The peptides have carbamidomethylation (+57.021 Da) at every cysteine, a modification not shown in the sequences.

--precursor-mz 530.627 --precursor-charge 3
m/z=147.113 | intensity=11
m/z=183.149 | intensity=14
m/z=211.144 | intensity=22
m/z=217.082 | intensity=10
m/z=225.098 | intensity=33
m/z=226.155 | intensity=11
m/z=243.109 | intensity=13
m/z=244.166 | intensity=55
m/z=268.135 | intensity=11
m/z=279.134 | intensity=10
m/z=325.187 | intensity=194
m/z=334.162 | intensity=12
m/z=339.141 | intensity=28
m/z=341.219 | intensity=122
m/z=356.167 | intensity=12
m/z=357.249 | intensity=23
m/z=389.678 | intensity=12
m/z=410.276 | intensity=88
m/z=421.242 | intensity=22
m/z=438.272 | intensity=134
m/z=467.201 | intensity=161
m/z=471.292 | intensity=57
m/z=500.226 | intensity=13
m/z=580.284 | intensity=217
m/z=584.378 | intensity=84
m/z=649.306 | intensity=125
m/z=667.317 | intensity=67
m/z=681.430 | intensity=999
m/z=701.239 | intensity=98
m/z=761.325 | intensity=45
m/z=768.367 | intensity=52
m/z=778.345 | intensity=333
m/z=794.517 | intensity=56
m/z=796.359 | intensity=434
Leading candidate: SHNQLSEIPLNLPK (near certain)
Mods: none | Calculated monoisotopic mass: 1588.8573 Da | Organism: Homo sapiens | Cleavage: one end was not made by the enzyme | Residues whose order the peaks leave open: S1-H2
Fragment annotation:
* 147.113 = y1
* 183.149 = internal IP-CO
* 211.144 = internal IP
* 217.082 = internal SE
* 225.098 = b2
* 226.155 = y2-H2O
* 243.109 = internal NQ
* 244.166 = y2
* 325.187 = internal PLN
* 334.162 = b6^2
* 339.141 = b3
* 341.219 = y6^2
* 357.249 = y3
* 389.678 = b7-H2O^2
* 438.272 = internal IPLN
* 467.201 = b4
* 471.292 = y4
* 580.284 = b5
* 584.378 = y5
* 649.306 = b6-H2O
* 667.317 = b6
* 681.430 = y6
* 768.367 = a7
* 778.345 = b7-H2O
* 794.517 = y7
* 796.359 = b7

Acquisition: Organism(s): Homo sapiens. The study asks whether the tumor extracellular matrix directly educates tumor-associated macrophage phenotypes in ovarian cancer omental metastasis. Patient metastatic tissues were decellularized, and their ECM composition was profiled by ECM-focused proteomics; these profiles were grouped into ECM composition groups and related to disease score and immune cell counts. Monocytes were then cultured on the decellularized tissues. Sample details: clinical group: ovarian cancer metastasis; extract: ECM enrichment, urea solubilization, trypsin digest. Proteolysis: trypsin. Mass spectrometer: Q Exactive.